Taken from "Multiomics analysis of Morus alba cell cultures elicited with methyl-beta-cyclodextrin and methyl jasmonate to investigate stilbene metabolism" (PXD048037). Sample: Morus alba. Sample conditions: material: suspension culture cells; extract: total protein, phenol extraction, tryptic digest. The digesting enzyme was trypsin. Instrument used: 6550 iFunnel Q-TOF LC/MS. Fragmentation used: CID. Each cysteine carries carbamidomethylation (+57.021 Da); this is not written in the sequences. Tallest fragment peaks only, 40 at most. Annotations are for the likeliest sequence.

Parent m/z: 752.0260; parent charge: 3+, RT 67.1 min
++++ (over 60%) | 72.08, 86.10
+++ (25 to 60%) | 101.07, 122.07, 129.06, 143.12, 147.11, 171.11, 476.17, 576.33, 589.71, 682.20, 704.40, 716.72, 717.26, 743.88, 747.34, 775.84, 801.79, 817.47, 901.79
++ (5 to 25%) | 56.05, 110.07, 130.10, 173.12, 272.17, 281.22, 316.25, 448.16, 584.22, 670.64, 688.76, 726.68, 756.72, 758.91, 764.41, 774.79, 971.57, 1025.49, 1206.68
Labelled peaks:
147.11  y1+ +K
576.33  y5+
704.40  y6+ +Q
817.47  y7+ +L
476.17  b5+
764.41  y14-NH3++
448.16  a5+
72.08  imm(V)
86.10  imm(L/I)
101.07  imm(Q)
Sequence: SSDGESFEVEEAVALQSQTIK 90%
Formula: C95H152N24O39; Mass error: -3.8 ppm; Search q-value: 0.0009; Protein match: SKP1-like protein (L484_026638, W9T0P4); Position in protein: 13-33